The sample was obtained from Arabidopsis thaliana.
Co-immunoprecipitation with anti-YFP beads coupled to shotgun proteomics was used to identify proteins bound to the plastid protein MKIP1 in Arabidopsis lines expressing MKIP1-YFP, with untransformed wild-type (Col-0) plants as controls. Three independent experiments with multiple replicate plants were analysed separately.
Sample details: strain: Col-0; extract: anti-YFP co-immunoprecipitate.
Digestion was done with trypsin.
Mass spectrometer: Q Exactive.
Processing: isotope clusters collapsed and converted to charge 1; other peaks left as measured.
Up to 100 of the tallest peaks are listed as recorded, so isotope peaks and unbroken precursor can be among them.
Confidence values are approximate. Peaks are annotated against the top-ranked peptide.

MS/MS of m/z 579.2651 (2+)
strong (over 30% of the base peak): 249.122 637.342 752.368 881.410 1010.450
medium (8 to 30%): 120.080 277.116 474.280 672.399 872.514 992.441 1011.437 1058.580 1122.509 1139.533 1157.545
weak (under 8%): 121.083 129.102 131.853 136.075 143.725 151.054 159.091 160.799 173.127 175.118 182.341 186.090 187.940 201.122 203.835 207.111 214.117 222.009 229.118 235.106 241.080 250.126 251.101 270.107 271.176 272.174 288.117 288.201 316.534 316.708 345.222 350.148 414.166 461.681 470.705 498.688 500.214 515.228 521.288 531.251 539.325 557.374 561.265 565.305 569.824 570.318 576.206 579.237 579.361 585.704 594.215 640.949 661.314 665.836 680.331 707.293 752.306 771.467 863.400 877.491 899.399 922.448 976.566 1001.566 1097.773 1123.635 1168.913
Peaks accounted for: 175.118 (y1); 288.201 (y2); 474.280 (y3); 637.342 (y4); 752.368 (y5); 881.410 (y6); 1010.450 (y7); 277.116 (b2); 271.176 (y2-NH3); 863.400 (y6-H2O); 992.441 (y7-H2O); 249.122 (a2); 350.148 (internal YW); 594.215 (internal EDYW); 120.080 (imm. F); 136.075 (imm. Y); 159.091 (imm. W); 121.083 (imm. F+i); 250.126 (a2+i)
Ranked matches:
1. FEEDYWIR (99%)
Calculated mass: 1156.5189 Da | Mass error: -2.8 ppm | Share of listed intensity explained: 63% | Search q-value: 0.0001 | Measured neutral mass: 1156.516 Da